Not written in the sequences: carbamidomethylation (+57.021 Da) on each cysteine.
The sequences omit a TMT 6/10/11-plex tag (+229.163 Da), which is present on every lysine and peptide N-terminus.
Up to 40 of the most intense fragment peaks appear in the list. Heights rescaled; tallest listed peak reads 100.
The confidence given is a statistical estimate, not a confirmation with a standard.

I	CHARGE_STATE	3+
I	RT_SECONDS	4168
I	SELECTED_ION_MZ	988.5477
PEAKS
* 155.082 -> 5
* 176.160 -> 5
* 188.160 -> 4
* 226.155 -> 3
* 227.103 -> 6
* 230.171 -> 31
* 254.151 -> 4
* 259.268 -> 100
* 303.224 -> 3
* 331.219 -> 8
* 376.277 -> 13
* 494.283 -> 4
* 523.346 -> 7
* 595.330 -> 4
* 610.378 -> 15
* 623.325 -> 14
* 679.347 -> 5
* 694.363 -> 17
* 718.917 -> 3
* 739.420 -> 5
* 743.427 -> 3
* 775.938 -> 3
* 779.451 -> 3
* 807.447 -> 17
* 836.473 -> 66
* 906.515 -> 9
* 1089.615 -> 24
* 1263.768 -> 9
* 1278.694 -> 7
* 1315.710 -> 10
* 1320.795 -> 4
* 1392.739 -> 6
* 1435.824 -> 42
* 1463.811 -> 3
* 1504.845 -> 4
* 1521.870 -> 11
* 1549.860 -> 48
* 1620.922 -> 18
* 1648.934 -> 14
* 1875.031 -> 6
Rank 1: TYEAIVKGDNVPEPGVPESFK (confidence 99%)
PTMs: only the fixed ones; Formula: C127[13C]12H218N27[15N]3O40; Calculated monoisotopic mass: 2962.6260 Da; Mass error: -1.6 ppm; Bond coverage: 17 of 20; Protein match: DNA-directed RNA polymerase subunit beta (rpoB, P37870); Residues: 1109-1129; Organism: Bacillus subtilis
Labelled peaks:
ion	m/z
int(PG)	155.082
int(PE)	227.103
tag ion	230.171
int(PGV)	254.151
a1+	303.224
b1+	331.219
y1+	376.277
b2+	494.283
y2+	523.346
a3+	595.330
y3+	610.378
b3+	623.325
b4+	694.363
y4+	739.420
a5+	779.451
b5+	807.447
y5+	836.473
b6+	906.515
y8+	1089.615
b7+	1263.768
y10+	1315.710
b8+	1320.795
b9+	1435.824
a10+	1521.870
b10+	1549.860
b11+	1648.934
b13+	1875.031

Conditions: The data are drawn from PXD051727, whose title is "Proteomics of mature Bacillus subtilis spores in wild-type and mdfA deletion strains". Sampled organism(s): Bacillus subtilis PY79. Recorded for this sample: strain: PY79; material: mature spores; extract: high pH reversed-phase peptide fraction; fraction: 4. Enzyme used for proteolysis: trypsin. The measurements were made on Orbitrap Fusion.